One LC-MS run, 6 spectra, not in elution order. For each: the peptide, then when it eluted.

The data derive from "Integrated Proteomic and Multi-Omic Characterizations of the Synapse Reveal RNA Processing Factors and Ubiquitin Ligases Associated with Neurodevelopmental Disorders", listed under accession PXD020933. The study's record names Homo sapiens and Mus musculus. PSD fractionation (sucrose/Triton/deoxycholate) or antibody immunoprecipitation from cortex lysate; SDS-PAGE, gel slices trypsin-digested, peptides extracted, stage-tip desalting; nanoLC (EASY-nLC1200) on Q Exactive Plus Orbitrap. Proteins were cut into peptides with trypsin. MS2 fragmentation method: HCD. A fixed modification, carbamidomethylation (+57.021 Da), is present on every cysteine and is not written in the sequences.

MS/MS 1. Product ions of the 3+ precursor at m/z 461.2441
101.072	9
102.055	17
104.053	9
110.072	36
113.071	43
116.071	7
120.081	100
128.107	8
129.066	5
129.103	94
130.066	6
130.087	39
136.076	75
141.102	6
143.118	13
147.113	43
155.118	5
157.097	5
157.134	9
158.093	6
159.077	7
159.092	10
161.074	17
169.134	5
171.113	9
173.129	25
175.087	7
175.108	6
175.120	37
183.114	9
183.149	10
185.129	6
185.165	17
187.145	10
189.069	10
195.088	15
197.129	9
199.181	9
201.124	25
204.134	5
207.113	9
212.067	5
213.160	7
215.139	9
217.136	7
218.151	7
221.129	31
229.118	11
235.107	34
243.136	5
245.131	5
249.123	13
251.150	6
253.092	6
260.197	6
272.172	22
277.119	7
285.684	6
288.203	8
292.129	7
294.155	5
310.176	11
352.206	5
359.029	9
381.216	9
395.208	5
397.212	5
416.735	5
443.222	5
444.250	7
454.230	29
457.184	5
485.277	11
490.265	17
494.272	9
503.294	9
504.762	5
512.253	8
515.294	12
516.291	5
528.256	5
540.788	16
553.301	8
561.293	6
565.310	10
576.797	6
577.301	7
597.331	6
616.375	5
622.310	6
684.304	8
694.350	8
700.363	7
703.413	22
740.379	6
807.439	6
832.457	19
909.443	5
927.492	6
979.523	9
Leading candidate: GMITFESIEKAR (0.99)
Peak annotations: 102.055 -> E immonium | 104.053 -> M immonium | 120.081 -> F immonium | 158.093 -> y1-NH3 | 161.074 -> a2 | 175.120 -> y1 | 189.069 -> b2 | 352.206 -> y6++ | 416.735 -> y7++ | 485.277 -> y4-H2O | 490.265 -> y8++ | 503.294 -> y4 | 540.788 -> y9++ | 597.331 -> y10++ | 616.375 -> y5 | 703.413 -> y6 | 832.457 -> y7 | 979.523 -> y8
Probable second peptide in the scan: DFGHVQFVGSYK/3 at m/z 461.90, with 147.113 -> y1 | 310.176 -> y2 | 454.230 -> y4 | 457.184 -> b4 | 553.301 -> y5 | 700.363 -> y6 | 927.492 -> y8
Recorded at 49.9 min

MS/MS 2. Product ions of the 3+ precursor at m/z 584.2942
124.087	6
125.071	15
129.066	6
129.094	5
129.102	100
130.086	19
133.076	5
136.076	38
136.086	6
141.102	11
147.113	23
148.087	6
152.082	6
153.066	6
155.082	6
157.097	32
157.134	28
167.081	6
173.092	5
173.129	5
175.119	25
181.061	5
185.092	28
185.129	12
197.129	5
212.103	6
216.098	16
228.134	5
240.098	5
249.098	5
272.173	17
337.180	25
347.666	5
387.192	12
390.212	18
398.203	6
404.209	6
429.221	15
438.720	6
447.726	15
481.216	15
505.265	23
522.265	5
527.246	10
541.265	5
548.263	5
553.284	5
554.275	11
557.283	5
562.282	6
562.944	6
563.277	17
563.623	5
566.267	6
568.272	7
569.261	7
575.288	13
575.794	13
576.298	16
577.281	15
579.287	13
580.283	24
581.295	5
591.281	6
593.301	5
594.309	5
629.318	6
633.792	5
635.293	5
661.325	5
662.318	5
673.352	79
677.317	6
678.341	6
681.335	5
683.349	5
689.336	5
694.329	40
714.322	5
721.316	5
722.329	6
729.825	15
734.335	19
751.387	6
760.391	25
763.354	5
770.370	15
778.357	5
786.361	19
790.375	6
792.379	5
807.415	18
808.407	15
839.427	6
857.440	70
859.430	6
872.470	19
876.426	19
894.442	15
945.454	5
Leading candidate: SQQHVNLSPSPATQEK (0.99)
Peak annotations: 129.102 -> y1-H2O | 130.086 -> y1-NH3 | 147.113 -> y1 | 216.098 -> b2 | 337.180 -> y6++ | 347.666 -> b6++ | 387.192 -> y3-NH3 | 398.203 -> internal-PATQ | 404.209 -> y3 | 429.221 -> y8++ | 438.720 -> b8-H2O++ | 447.726 -> b8++ | 481.216 -> b4 | 505.265 -> y4 | 527.246 -> internal-PATQE | 576.298 -> y5 | 579.287 -> b11-H2O++ | 580.283 -> b5 | 673.352 -> y6 | 694.329 -> b6 | 760.391 -> y7 | 807.415 -> b7 | 839.427 -> y8-H2O | 857.440 -> y8 | 876.426 -> b8-H2O | 894.442 -> b8
Recorded at 22.9 min

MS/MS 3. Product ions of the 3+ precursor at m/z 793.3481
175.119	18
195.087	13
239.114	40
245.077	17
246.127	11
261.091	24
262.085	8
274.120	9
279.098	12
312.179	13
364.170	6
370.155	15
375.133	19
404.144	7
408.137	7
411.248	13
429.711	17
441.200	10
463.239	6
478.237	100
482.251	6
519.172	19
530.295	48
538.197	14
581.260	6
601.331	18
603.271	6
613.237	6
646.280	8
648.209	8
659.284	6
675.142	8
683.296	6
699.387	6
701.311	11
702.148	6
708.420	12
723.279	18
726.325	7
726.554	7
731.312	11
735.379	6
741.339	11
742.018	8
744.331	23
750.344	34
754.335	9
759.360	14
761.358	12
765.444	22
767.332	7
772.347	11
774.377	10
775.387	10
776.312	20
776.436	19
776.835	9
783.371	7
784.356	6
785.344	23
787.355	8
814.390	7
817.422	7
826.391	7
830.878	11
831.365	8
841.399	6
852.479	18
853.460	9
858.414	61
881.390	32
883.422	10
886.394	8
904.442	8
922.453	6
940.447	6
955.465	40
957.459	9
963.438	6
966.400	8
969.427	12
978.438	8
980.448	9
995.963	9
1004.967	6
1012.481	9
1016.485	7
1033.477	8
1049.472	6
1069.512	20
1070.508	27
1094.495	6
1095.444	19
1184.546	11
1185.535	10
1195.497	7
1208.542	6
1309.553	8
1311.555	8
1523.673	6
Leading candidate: (ac)-AM(ox)NYNAKDEVDGGPPCAPGGTAK (0.90)
Peak annotations: 261.091 -> b2 | 375.133 -> b3 | 429.711 -> y9++ | 478.237 -> y10++ | 530.295 -> y6 | 538.197 -> b4 | 601.331 -> y7 | 659.284 -> b6-CH4SO | 723.279 -> b6 | 744.331 -> y8-NH3 | 761.358 -> y8 | 787.355 -> p-H2O+++ | 858.414 -> y9 | 955.465 -> y10 | 966.400 -> b8 | 1012.481 -> y11 | 1069.512 -> y12 | 1095.444 -> b9 | 1184.546 -> y13
Probable second peptide in the scan: THMQDLKDVTNNVHYENYR/3 at m/z 793.04, with 175.119 -> y1 | 239.114 -> b2 | 370.155 -> b3 | 613.237 -> b5 | 726.325 -> b6 | 881.390 -> y6 | 1208.542 -> y9
Recorded at 40.2 min

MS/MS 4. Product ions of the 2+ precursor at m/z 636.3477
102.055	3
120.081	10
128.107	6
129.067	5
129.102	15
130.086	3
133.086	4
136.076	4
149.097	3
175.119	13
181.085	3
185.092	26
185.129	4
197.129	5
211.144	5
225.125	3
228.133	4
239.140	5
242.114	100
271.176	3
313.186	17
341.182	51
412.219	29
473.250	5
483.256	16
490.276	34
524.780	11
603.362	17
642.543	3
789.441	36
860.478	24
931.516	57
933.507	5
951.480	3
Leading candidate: (ac)-AAGVAAWLPFAR (0.99)
Peak annotations: 120.081 -> F immonium | 129.067 -> internal-AG | 175.119 -> y1 | 185.092 -> b2 | 211.144 -> internal-LP | 228.133 -> internal-AGV | 242.114 -> b3 | 313.186 -> a4 | 341.182 -> b4 | 412.219 -> b5 | 473.250 -> y4-NH3 | 483.256 -> b6 | 490.276 -> y4 | 603.362 -> y5 | 789.441 -> y6 | 860.478 -> y7 | 931.516 -> y8
Recorded at 104.8 min

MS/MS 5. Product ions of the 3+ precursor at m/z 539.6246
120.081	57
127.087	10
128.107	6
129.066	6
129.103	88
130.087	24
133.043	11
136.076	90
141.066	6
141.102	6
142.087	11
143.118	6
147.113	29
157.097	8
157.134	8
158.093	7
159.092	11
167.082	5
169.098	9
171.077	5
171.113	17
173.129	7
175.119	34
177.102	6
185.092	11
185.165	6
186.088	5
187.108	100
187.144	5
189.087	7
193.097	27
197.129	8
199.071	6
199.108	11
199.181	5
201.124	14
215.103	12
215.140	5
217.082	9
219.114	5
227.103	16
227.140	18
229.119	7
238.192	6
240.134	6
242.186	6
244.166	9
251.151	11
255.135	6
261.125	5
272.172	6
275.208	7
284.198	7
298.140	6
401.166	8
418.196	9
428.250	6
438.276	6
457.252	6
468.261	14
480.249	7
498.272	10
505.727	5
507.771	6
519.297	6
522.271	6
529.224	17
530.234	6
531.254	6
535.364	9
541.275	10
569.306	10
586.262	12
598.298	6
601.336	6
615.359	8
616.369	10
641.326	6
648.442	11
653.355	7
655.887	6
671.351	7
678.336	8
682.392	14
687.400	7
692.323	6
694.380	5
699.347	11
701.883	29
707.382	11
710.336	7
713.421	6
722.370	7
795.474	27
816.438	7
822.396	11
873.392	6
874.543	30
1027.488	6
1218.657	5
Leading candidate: DVPSSEQPELFLKK (0.99)
Peak annotations: 120.081 -> F immonium | 129.103 -> y1-H2O | 130.087 -> y1-NH3 | 147.113 -> y1 | 187.108 -> a2 | 215.103 -> b2 | 275.208 -> y2 | 401.166 -> internal-PSSE | 468.261 -> y12+++ | 529.224 -> internal-PSSEQ | 535.364 -> y4 | 648.442 -> y5 | 653.355 -> y11++ | 701.883 -> y12++ | 874.543 -> y7
Recorded at 49.1 min

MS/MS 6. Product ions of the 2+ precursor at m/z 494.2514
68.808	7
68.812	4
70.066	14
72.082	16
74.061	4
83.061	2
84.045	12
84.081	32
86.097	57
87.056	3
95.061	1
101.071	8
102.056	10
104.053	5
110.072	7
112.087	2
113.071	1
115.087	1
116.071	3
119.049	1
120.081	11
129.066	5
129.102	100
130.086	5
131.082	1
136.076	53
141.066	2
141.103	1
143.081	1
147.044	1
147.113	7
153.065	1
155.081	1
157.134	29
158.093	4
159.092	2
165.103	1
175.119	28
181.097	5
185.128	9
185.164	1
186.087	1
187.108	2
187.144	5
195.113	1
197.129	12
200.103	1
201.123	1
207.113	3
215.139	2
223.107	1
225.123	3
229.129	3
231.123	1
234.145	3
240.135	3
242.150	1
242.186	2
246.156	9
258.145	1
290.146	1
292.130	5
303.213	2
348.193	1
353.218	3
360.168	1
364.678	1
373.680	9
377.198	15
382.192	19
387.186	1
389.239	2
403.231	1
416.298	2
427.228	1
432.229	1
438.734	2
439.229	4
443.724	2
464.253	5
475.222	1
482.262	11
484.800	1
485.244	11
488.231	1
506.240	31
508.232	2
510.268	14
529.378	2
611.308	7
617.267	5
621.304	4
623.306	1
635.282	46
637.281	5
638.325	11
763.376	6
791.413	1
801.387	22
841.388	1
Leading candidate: (pyro)-QLKEEMAR (0.99)
Peak annotations: 84.045 -> a1 | 84.081 -> K-NH3 immonium | 86.097 -> L/I immonium | 101.071 -> Q immonium | 102.056 -> E immonium | 104.053 -> M immonium | 112.087 -> R-NH3 immonium | 158.093 -> y1-NH3 | 175.119 -> y1 | 197.129 -> a2 | 207.113 -> b2-H2O | 225.123 -> b2 | 229.129 -> y2-NH3 | 246.156 -> y2 | 353.218 -> b3 | 360.168 -> y3-NH3 | 373.680 -> y6-NH3++ | 377.198 -> y3 | 382.192 -> y6++ | 387.186 -> internal-KEE | 438.734 -> y7++ | 464.253 -> b4-H2O | 482.262 -> b4 | 485.244 -> p-H2O++ | 488.231 -> y4-H2O | 506.240 -> y4 | 611.308 -> b5 | 617.267 -> y5-H2O | 635.282 -> y5 | 763.376 -> y6
Recorded at 28.4 min